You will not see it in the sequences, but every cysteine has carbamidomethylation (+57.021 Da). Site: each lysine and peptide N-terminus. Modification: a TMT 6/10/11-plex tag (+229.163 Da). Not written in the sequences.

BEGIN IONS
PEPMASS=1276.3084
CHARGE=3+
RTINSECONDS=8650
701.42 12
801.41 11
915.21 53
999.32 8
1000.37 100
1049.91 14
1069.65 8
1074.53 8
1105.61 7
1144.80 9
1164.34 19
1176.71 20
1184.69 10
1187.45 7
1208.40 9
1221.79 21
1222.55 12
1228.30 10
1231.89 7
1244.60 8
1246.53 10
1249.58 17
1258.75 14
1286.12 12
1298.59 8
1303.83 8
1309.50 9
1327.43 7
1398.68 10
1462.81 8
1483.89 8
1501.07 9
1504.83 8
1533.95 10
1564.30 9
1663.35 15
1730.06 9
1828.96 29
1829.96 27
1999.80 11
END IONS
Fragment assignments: y6 701.42 | y17(2+) 1000.37 | y18(2+) +V 1049.91 | y20(2+) +TQ 1164.34 | y21(2+) +Q 1228.30 | b8 1069.65 | b9 +D 1184.69 | b13(2+) 801.41 | b15 +QV 1828.96 | b15(2+) 915.21 | y26-H2O(2+) 1462.81 | b12-NH3 1483.89 | b15 13C 1829.96
Match: DGQILELADSTQTQVPLGEDEQDDWIVVSQLR (prob. 0.90)
Chemical formula: C162[13C]4H265N42[15N]O60
Monoisotopic mass: 3825.9111 Da
Mass error: -2.0 ppm
Bonds covered: 8 of 31
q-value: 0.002
Species: Homo sapiens
Observed mass: 3825.903 Da
Order not fixed by the main ion series: D1-A8, S10-T11, P16-I26, V27-R32

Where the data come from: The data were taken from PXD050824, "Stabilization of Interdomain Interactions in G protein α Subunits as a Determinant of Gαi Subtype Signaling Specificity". Sample source (organism): Homo sapiens. Protein cleavage by trypsin. How were the spectra acquired? On Orbitrap Fusion, using CID. MS2 resolution: low (0.5 m/z tolerance).